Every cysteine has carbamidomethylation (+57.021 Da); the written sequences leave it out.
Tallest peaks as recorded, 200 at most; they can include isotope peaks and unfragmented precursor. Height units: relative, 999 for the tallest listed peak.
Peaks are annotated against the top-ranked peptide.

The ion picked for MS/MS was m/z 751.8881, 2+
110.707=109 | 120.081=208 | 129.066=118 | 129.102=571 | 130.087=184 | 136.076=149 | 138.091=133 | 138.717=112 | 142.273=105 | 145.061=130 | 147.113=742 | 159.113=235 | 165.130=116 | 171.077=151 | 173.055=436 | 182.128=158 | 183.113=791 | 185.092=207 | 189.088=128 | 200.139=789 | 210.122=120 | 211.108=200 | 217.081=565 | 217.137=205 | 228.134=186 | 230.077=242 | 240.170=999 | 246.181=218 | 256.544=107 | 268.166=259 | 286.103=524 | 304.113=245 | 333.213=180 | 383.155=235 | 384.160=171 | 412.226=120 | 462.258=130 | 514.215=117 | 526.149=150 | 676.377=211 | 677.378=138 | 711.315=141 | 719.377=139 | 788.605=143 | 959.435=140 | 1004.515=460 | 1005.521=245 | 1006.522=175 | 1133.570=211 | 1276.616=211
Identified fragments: a2 (200.139), y1 (147.113), y1-H2O (129.102), y9 (1004.515), y9 13C (1005.521), b4-NH3 (383.155), y2 (246.181), b2-NH3 (211.108), b2 (228.134), y1-NH3 (130.087), y3 (333.213), y9 13C2 (1006.522), y4 (462.258), b2-H2O (210.122)
Candidate: QVDGVNDVTLESVK
Reliability: 99%
Elemental formula: C63H107N17O25; Matched intensity: 35%; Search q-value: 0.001; Protein match: Flagellin A (flaA, P0A0S1); Location: 192-205; Measured neutral mass: 1501.762 Da; Order not shown by the fragments: Q1-V2, D3-V5, N6-L10

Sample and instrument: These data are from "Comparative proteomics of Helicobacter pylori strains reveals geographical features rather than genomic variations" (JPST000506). The sample: organism: Helicobacter pylori. Enzyme: trypsin.